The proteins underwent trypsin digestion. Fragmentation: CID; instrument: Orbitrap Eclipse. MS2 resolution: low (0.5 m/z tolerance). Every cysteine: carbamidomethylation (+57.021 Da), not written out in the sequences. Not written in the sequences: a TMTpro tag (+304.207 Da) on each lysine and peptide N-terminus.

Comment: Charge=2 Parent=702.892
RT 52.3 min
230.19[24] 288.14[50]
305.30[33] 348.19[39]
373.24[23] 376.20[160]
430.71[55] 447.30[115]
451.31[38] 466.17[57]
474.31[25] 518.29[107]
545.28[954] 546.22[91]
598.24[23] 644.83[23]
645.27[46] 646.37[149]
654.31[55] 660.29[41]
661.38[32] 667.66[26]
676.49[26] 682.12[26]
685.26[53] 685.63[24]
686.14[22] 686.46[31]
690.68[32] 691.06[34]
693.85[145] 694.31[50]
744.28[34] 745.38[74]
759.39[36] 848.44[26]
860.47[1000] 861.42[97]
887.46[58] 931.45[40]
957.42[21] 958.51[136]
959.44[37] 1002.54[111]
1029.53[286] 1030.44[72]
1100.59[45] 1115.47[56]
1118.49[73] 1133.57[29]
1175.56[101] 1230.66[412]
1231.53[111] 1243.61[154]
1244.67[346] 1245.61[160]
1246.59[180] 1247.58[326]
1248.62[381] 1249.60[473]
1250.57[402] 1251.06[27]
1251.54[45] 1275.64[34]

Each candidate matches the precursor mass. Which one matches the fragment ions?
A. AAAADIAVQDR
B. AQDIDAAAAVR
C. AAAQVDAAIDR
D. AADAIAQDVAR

Candidate C, AAAQVDAAIDR.

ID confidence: confident
Fragment assignments: {"b6": 860.47, "y5": 545.28, "b10": 1230.66, "y10": 1029.53, "b1": 376.20, "b4": 646.37, "precursor-H2O²⁺": 693.85, "y9": 958.51, "b2": 447.30, "b8": 1002.54, "b10 iso1": 1231.53, "b3": 518.29, "b6 iso1": 861.42, "y5 iso1": 546.22, "b5": 745.38, "y10 iso1": 1030.44, "y8": 887.46, "y6": 660.29, "b7": 931.45, "a1": 348.19, "y9 iso1": 959.44, "y7": 759.39, "y4": 474.31}